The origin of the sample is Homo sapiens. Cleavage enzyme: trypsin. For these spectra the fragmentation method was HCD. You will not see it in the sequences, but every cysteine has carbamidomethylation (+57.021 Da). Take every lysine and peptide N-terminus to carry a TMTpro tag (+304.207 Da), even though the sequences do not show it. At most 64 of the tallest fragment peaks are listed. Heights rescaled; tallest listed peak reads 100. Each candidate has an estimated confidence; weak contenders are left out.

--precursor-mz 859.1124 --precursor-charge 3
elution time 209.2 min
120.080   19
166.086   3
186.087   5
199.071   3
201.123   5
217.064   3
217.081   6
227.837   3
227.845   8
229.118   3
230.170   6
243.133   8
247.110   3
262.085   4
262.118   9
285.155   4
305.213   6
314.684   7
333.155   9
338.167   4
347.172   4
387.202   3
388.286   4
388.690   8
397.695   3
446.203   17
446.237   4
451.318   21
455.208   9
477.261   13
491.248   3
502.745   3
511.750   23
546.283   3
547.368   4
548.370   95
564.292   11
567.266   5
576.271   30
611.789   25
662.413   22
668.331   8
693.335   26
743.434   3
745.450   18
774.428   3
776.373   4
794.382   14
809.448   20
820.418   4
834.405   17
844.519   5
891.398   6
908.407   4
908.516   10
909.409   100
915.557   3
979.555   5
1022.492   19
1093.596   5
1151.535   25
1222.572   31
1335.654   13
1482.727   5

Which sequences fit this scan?
GDSETDLEALFNAVM(+15.99)NPK
Estimated confidence: secure, 99%

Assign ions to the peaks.
  120.080 imm. F
  186.087 int(NA)
  199.071 int(SE-H2O)
  201.123 int(DL-CO)
  217.081 int(SE)
  229.118 int(DL)
  243.133 int(LE)
  247.110 int(VM(+15.99))
  262.085 int(M(+15.99)N)
  262.118 int(FN)
  285.155 int(NAV)
  305.213 whole tag
  333.155 int(FNA)
  446.237 int(ALFN)
  451.318 y1
  477.261 b2
  546.283 b3-H2O
  548.370 y2
  564.292 b3
  662.413 y3
  693.335 b4
  745.450 y4-CH4SO
  776.373 b5-H2O
  794.382 b5
  809.448 y4
  844.519 y5-CH4SO
  891.398 b6-H2O
  908.516 y5
  909.409 b6
  915.557 y6-CH4SO
  979.555 y6
  1022.492 b7
  1093.596 y7
  1151.535 b8
  1222.572 b9
  1335.654 b10
  1482.727 b11

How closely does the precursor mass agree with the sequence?
Theoretical m/z 859.1117; mass error +0.8 ppm.